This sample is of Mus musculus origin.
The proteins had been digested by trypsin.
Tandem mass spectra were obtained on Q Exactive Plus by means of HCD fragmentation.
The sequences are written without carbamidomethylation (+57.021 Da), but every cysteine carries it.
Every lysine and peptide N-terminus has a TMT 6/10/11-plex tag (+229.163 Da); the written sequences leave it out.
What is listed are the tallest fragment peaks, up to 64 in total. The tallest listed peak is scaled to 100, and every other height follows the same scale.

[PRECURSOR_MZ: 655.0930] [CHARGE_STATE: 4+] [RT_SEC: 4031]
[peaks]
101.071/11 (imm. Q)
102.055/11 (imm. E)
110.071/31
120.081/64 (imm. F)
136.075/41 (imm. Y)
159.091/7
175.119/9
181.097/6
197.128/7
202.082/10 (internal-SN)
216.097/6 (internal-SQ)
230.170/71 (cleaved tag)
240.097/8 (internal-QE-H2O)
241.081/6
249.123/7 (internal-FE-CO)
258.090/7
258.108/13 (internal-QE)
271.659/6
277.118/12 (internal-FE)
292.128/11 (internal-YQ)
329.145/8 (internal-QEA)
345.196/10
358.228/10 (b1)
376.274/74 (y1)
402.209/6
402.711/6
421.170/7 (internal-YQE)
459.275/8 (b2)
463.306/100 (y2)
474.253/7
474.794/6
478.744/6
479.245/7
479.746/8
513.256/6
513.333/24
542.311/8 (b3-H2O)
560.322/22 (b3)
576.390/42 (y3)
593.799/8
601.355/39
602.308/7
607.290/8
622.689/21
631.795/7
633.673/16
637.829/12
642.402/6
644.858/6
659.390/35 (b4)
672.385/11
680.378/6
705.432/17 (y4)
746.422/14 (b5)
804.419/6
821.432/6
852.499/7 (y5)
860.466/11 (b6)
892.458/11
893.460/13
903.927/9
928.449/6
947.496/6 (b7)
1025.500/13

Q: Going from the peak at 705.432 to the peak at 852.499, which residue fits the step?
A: The spacing of 147.067 matches phenylalanine (F), whose residue mass is 147.068.

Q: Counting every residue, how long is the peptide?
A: It contains 19 residues.

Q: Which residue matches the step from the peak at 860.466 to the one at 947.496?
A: The separation is 87.030, consistent with serine (S) at residue mass 87.032.

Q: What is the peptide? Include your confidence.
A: QTTVSNSQQAYQEAFEISK
Conf.: 99%

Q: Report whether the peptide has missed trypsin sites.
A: Missed cleavages: none.

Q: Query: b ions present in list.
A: b1, b2, b3, b4, b5, b6 and b7.